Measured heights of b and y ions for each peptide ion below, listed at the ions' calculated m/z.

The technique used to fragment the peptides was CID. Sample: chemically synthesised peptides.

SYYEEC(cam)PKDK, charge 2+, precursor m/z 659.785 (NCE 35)
251.10	15	b2
262.14	7	y2
388.68	1	y6^2
390.23	2	y3
414.17	11	b3
453.21	1	y7^2
487.29	28	y4
534.74	100	y8^2
543.21	7	b4
586.73	1	b9^2
616.27	11	y9^2
647.32	36	y5
672.25	5	b5
776.36	40	y6
832.28	6	b6
905.40	47	y7
929.33	1	b7
1057.43	1	b8
1068.47	56	y8
1172.46	14	b9
1231.53	1	y9

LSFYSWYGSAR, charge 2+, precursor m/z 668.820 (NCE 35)
201.12	3	b2
246.16	6	y2
277.14	2	y5^2
333.19	9	y3
348.19	8	b3
370.18	1	y6^2
390.21	46	y4
413.70	1	y7^2
495.23	2	y8^2
511.26	19	b4
553.27	62	y5
568.76	49	y9^2
598.29	10	b5
612.28	7	y10^2
739.35	44	y6
784.37	16	b6
826.38	100	y7
947.43	13	b7
989.45	51	y8
1004.45	6	b8
1091.48	1	b9
1136.52	25	y9
1162.52	2	b10
1223.55	4	y10

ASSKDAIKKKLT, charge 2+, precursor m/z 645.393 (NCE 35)
233.15	1	y2
361.24	7	y3
374.20	1	b4
458.79	1	y8^2
465.27	4	b9^2
489.23	19	b5
489.34	19	y4
522.84	6	y9^2
529.32	32	b10^2
560.27	5	b6
566.36	11	y10^2
585.86	100	b11^2
609.87	2	y11^2
617.43	10	y5
673.35	14	b7
730.52	4	y6
801.45	15	b8
801.56	15	y7
916.58	12	y8
929.54	15	b9
1044.68	1	y9
1057.64	5	b10
1131.71	1	y10
1170.72	1	b11
1218.74	1	y11